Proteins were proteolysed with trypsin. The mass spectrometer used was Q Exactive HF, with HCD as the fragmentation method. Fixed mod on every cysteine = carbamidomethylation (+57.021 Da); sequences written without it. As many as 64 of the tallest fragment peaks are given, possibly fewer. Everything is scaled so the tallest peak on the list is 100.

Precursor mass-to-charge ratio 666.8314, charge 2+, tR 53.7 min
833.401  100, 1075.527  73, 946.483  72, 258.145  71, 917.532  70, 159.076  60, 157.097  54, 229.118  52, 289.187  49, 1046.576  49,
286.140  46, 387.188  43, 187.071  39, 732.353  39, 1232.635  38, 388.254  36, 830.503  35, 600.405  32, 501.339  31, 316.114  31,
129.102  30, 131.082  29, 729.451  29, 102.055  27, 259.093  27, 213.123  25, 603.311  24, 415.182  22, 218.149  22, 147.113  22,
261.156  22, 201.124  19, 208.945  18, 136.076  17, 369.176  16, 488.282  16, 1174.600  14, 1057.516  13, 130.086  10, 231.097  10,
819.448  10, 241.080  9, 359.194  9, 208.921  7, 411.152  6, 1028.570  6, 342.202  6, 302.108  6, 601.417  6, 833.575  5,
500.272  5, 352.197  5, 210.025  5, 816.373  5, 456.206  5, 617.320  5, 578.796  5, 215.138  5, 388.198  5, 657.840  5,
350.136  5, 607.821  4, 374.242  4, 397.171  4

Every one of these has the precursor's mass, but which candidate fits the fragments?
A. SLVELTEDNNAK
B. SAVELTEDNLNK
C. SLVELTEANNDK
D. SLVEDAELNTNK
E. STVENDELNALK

SAVELTEDNLNK, option B.

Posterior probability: 90%
Labelled peaks: 833.40 is y7, 1075.53 is y9, 946.48 is y8, 258.15 is b3, 159.08 is b2, 229.12 is internal-VE, 387.19 is b4, 732.35 is y6, 129.10 is y1-H2O, 131.08 is a2, 102.06 is E immonium, 603.31 is y5, 147.11 is y1, 261.16 is y2, 201.12 is internal-VE-CO, 369.18 is b4-H2O, 488.28 is y4, 1174.60 is y10, 1057.52 is y9-H2O, 130.09 is y1-NH3, 231.10 is internal-TE, 359.19 is a4, 342.20 is internal-VEL, 500.27 is b5, 816.37 is y7-NH3, 578.80 is y10-H2O(2+), 215.14 is internal-LT, 374.24 is y3
Likely also present: VGEESTEVIVAAK (2+, m/z 666.36): 157.10 is b2, 218.15 is y2, 286.14 is b3, 289.19 is y3, 388.25 is y4, 415.18 is b4, 501.34 is y5, 600.41 is y6, 729.45 is y7, 830.50 is y8, 917.53 is y9, 1046.58 is y10, 1232.64 is y12